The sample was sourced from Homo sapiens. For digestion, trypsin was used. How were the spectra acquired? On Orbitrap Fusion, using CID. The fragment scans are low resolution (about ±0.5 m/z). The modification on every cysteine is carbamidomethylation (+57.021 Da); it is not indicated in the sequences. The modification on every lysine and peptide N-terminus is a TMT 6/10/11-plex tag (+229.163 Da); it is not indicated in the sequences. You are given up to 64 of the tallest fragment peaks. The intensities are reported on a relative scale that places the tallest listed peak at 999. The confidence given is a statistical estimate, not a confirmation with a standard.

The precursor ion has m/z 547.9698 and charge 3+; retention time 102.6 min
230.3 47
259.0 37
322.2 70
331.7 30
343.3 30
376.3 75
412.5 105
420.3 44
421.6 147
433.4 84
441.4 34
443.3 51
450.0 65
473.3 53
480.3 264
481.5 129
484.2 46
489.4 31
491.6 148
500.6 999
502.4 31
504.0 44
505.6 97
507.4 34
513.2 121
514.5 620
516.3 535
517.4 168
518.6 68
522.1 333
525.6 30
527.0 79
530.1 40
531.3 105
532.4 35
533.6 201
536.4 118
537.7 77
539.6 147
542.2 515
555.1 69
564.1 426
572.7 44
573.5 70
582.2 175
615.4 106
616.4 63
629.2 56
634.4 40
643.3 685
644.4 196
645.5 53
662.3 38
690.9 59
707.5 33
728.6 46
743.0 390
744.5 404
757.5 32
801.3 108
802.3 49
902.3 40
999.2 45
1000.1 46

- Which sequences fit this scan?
  LHYPTGEVPFPR
Match probability: 99%

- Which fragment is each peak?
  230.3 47 unassigned
259.0 37 unassigned
322.2 70 b3^2
331.7 30 unassigned
343.3 30 b1
376.3 75 unassigned
412.5 105 unassigned
420.3 44 unassigned
421.6 147 b5^2
433.4 84 unassigned
441.4 34 unassigned
443.3 51 unassigned
450.0 65 unassigned
473.3 53 unassigned
480.3 264 b2
481.5 129 unassigned
484.2 46 unassigned
489.4 31 unassigned
491.6 148 unassigned
500.6 999 y9^2
502.4 31 unassigned
504.0 44 unassigned
505.6 97 b7-18^2
507.4 34 unassigned
513.2 121 unassigned
514.5 620 b7^2
516.3 535 y4
517.4 168 y4+i
518.6 68 unassigned
522.1 333 unassigned
525.6 30 unassigned
527.0 79 unassigned
530.1 40 unassigned
531.3 105 unassigned
532.4 35 unassigned
533.6 201 unassigned
536.4 118 unassigned
537.7 77 unassigned
539.6 147 unassigned
542.2 515 prec-18^3
555.1 69 unassigned
564.1 426 b8^2
572.7 44 unassigned
573.5 70 unassigned
582.2 175 y10^2
615.4 106 y5
616.4 63 unassigned
629.2 56 unassigned
634.4 40 unassigned
643.3 685 b3
644.4 196 b3+i
645.5 53 unassigned
662.3 38 unassigned
690.9 59 unassigned
707.5 33 unassigned
728.6 46 unassigned
743.0 390 unassigned
744.5 404 y6
757.5 32 unassigned
801.3 108 unassigned
802.3 49 unassigned
902.3 40 unassigned
999.2 45 unassigned
1000.1 46 unassigned

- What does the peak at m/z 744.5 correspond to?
  The peak at m/z 744.5 comes from y6, that is, the last 6 residues (EVPFPR), charge 1+.

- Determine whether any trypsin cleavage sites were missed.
  No missed sites.

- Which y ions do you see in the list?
  y4, y5, y6, y9 and y10.

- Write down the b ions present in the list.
  b1, b2, b3, b5, b7 and b8.